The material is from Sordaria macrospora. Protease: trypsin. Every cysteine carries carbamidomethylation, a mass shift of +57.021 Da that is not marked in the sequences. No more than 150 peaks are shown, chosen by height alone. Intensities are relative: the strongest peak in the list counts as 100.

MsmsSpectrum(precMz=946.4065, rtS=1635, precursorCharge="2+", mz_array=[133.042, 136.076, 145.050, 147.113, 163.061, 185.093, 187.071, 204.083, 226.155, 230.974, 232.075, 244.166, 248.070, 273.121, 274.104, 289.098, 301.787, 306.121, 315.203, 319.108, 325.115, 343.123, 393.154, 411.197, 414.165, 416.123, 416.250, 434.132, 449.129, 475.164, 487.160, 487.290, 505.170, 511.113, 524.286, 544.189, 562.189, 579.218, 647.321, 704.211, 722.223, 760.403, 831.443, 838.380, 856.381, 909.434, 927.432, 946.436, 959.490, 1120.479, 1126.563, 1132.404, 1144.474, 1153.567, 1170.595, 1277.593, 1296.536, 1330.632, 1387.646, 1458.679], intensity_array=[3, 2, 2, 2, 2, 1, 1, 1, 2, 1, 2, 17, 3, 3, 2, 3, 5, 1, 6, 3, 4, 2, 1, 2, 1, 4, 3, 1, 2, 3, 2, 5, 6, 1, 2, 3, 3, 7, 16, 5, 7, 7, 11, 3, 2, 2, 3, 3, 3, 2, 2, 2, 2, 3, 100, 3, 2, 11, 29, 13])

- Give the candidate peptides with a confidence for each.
  ADSCAGCPNQAICATAPK
How sure: high
Other candidates: n/a

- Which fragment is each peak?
  147.113 → y1
244.166 → y2
315.203 → y3
416.250 → y4
487.290 → y5
647.321 → y6
760.403 → y7
831.443 → y8
959.490 → y9
1170.595 → y11
1330.632 → y12
1387.646 → y13
1458.679 → y14
187.071 → b2
274.104 → b3
434.132 → b4
505.170 → b5
562.189 → b6
722.223 → b7
1132.404 → b11
226.155 → y2-H2O
1153.567 → y11-NH3
416.123 → b4-H2O
487.160 → b5-H2O
544.189 → b6-H2O
704.211 → b7-H2O
232.075 → internal CA
248.070 → internal SC
289.098 → internal CAG
319.108 → internal SCA
411.197 → internal PNQA
449.129 → internal CAGC
524.286 → internal PNQAI
133.042 → imm(C(cam))